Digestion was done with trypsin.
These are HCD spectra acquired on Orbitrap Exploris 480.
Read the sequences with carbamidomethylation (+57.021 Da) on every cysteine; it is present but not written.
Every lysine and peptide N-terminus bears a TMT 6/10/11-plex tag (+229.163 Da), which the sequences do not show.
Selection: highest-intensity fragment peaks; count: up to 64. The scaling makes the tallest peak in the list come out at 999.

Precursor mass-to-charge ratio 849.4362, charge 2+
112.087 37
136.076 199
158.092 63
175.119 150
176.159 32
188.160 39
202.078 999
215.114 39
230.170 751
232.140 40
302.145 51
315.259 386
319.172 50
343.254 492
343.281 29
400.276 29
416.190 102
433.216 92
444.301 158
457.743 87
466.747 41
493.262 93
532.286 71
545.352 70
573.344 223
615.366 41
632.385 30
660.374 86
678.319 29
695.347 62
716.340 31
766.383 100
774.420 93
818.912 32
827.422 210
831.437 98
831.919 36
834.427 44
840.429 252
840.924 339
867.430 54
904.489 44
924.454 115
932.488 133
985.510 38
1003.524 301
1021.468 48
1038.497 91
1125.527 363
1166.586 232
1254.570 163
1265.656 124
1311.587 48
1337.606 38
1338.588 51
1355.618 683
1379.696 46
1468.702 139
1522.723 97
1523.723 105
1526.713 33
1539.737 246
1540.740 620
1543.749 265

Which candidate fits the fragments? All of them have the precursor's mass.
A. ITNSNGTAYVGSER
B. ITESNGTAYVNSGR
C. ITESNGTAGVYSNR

B fits best. b and y ions matched to peaks: 6 for A, 24 for B and 18 for C.

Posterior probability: 0.99
Fragment ions: 112.087 = imm. R-NH3 | 136.076 = imm. Y | 158.092 = y1-NH3 | 175.119 = y1 | 215.114 = y2-NH3 | 230.170 = tag ion | 232.140 = y2 | 302.145 = y3-NH3 | 315.259 = a1 | 319.172 = y3 | 343.254 = b1 | 416.190 = y4-NH3 | 433.216 = y4 | 444.301 = b2 | 532.286 = y5 | 545.352 = a3 | 573.344 = b3 | 632.385 = a4 | 660.374 = b4 | 695.347 = y6 | 766.383 = y7 | 774.420 = b5 | 831.437 = b6 | 840.429 = precursor-H2O^2+ | 840.924 = precursor-NH3^2+ | 867.430 = y8 | 904.489 = a7 | 924.454 = y9 | 932.488 = b7 | 985.510 = b8-H2O | 1003.524 = b8 | 1021.468 = y10-NH3 | 1038.497 = y10 | 1125.527 = y11 | 1166.586 = b9 | 1254.570 = y12 | 1265.656 = b10 | 1337.606 = y13-H2O | 1338.588 = y13-NH3 | 1355.618 = y13 | 1379.696 = b11